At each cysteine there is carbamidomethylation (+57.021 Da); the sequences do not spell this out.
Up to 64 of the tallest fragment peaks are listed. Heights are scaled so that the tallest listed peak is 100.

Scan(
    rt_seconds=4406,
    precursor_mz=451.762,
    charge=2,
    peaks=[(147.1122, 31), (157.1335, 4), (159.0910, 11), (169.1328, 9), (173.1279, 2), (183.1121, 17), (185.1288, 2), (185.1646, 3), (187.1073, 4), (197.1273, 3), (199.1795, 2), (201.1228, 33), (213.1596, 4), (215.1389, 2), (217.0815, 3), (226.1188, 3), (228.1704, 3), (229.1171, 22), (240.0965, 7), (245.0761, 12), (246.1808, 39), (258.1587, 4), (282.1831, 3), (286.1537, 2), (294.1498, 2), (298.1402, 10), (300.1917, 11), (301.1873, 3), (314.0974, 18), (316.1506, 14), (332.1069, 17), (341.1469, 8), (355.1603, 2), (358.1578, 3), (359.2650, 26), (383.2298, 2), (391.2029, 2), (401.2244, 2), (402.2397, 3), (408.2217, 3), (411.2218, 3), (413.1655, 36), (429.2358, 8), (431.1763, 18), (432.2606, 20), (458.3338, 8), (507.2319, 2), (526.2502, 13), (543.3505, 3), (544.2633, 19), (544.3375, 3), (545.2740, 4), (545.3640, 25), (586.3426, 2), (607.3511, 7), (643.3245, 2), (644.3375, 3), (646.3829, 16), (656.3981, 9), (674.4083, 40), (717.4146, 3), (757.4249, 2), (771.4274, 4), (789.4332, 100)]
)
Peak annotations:
  789.4332 y7
  674.4083 y6
  246.1808 y2
  201.1228 a2
  147.1122 y1
  359.2650 y3
  545.3640 y5
  229.1171 b2
  544.2633 b5
  314.0974 internal-DES-H2O
  431.1763 internal-DESV
  332.1069 internal-DES
  316.1506 internal-ESV
  526.2502 b5-H2O
  245.0761 internal-DE
  300.1917 internal-SVL
  298.1402 internal-ESV-H2O
  656.3981 y6-H2O
  429.2358 internal-ESVL
  458.3338 y4
  187.1073 internal-SV
  213.1596 internal-VL
  771.4274 y7-H2O
  185.1646 internal-VL-CO
  358.1578 b3
  282.1831 internal-SVL-H2O
  217.0815 internal-ES
  228.1704 y2-H2O
Interpretation: IDESVLVK
Match confidence: very strong
Mods: none
Elemental formula: C40H71N9O14
Monoisotopic mass: 901.5120 Da
Intensity explained: 71%
Cleavages seen: 7 of 7
Species: Bdellovibrio bacteriovorus
Residues the ladder does not order: none

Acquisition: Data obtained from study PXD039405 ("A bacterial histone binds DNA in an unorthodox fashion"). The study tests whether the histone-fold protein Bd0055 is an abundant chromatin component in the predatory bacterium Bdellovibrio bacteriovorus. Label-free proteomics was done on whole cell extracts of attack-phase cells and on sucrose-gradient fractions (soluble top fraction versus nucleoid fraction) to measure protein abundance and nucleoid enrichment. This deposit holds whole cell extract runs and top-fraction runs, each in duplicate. Sample conditions: organism: Bdellovibrio bacteriovorus; material: cells; extract: whole cell extract; method: Q Exactive, HCD, 120 min gradient. Protein cleavage by trypsin. Fragmentation was carried out by HCD.